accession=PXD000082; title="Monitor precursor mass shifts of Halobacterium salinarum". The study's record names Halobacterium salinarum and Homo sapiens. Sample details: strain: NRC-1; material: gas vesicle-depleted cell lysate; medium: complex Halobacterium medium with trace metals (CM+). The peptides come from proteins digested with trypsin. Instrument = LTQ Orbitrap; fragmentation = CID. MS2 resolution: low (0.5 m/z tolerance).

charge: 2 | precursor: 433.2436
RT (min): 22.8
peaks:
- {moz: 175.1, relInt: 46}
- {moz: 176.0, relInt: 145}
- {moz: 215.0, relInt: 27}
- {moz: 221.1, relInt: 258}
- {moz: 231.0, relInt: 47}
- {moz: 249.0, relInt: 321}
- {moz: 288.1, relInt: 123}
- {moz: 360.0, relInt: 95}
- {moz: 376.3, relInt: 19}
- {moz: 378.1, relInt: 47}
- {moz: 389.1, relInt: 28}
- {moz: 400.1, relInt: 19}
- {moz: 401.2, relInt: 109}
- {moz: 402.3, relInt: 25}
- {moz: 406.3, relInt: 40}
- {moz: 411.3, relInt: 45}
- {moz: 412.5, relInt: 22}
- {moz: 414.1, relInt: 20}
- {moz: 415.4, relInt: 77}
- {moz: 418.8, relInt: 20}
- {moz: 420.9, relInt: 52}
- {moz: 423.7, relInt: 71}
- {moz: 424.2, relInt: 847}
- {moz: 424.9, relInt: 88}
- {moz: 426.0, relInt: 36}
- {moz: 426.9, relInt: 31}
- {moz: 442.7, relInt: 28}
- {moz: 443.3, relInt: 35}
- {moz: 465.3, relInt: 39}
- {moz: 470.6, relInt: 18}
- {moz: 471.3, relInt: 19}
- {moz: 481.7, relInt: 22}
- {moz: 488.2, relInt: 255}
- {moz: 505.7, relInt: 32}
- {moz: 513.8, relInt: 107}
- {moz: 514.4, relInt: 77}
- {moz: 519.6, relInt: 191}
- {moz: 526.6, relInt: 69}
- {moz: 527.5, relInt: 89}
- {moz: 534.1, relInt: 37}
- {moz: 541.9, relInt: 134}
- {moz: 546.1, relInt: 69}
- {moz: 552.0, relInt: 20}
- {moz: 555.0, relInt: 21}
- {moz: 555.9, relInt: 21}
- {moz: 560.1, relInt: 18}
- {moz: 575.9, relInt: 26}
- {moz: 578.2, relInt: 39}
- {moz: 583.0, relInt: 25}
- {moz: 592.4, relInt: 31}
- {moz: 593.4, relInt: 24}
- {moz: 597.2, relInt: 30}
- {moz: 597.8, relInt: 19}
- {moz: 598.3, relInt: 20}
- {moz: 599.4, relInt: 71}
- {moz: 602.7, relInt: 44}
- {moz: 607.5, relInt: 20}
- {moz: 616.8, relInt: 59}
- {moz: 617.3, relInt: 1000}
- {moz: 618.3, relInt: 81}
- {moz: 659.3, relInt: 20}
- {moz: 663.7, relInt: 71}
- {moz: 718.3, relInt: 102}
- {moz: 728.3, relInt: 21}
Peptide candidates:
* FTESILR: 0.50
* FTESLLR: 0.50
Measured neutral mass: 864.473 Da
Explained peaks (top candidate): y5 = 617.3, parent-H2O^2+ = 424.2, b2 = 249.0, a2 = 221.1, y4 = 488.2, y2 = 288.1, y3 = 401.2, y6 = 718.3, b3-H2O = 360.0, parent-NH3^2+ = 424.9, y5 isotope = 618.3, y5-H2O = 599.4, b2-H2O = 231.0, b3 = 378.1, y1 = 175.1, b5 = 578.2, y3 isotope = 402.3